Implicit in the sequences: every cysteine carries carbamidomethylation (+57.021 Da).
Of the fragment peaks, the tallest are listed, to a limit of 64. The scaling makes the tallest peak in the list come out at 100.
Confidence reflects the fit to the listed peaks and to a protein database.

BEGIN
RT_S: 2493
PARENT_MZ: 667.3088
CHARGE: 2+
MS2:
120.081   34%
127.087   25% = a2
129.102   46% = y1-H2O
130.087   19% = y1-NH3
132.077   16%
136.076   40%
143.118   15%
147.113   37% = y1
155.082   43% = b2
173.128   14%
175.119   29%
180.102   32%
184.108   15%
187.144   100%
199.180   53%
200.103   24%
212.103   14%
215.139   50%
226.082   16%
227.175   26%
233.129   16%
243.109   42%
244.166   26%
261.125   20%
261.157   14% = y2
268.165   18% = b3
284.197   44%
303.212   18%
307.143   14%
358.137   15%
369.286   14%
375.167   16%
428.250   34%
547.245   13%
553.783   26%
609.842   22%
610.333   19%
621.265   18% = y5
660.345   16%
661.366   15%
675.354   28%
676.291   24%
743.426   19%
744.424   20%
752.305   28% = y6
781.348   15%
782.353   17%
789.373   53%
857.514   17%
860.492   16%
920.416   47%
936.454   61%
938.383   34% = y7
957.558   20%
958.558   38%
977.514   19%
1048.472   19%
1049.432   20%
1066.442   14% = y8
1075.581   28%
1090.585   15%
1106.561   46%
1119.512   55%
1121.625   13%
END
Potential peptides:
1. GPIQWMACENK (0.99)
Modifications: only the fixed ones; Molecular formula: C57H88N16O17S2; Calculated monoisotopic mass: 1332.5955 Da; Precursor mass error: +5.7 ppm; Matched intensity: 17%; Cleavages seen: 7 of 10; Species: Homo sapiens; Precursor neutral mass: 1332.603 Da; Order not shown by the fragments: G1-P2, A7-E9

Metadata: Source species: Homo sapiens. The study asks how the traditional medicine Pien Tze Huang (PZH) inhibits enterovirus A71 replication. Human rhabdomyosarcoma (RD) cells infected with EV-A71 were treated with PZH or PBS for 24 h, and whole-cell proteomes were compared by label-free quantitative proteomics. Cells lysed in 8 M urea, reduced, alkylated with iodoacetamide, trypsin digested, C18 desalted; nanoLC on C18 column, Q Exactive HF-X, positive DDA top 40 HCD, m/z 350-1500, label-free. Conditions of this sample: strain: RD cell line; EV-A71 strain H; material: cells; medium: DMEM with 2% FBS; treatment: EV-A71 infection + vehicle (PBS); dose: MOI 0.01; time: 24 h. The sample was digested using trypsin. Method used for fragmentation: HCD.